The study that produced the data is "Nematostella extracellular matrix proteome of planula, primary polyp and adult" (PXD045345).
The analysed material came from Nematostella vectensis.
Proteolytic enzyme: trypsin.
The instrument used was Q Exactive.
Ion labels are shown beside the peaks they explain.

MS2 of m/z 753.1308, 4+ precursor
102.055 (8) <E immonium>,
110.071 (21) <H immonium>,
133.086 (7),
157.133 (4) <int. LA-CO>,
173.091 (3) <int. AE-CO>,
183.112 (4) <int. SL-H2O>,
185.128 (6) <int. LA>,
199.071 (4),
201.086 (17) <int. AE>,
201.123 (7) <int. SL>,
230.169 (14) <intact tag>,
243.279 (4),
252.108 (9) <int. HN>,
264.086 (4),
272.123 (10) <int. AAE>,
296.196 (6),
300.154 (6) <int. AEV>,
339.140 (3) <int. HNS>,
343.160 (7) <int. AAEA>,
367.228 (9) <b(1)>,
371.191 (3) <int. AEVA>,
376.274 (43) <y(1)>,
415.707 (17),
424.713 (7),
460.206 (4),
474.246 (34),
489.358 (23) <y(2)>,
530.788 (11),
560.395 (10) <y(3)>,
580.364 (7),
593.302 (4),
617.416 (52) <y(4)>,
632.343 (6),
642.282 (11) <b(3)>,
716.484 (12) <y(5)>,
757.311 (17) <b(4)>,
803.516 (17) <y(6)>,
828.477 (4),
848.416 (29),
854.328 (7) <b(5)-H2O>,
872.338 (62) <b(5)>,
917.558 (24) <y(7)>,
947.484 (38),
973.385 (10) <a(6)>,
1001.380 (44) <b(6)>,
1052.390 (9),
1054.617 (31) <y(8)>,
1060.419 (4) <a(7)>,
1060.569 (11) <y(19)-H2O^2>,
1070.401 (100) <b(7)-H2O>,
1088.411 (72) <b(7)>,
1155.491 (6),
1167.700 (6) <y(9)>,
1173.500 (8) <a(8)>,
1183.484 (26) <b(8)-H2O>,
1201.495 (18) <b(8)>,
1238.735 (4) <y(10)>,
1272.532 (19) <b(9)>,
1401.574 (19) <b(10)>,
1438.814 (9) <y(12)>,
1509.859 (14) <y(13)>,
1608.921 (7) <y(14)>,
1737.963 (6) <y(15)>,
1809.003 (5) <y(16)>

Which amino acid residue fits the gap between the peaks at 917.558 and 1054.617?
Gap: 137.059 | Match: histidine (H) | Residue mass: 137.059

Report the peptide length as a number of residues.
Residues: 24.

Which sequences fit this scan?
[TMT6plex]-HC[Carbamidomethyl]DDDESLAEVAAEALHNSVGALK[TMT6plex] (0.99)

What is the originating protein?
Uncharacterized protein (NEMVEDRAFT_v1g243062, A7S5T7), residues 300 to 323.

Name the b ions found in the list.
b1, b3, b4, b5, b6, b7, b8, b9 and b10.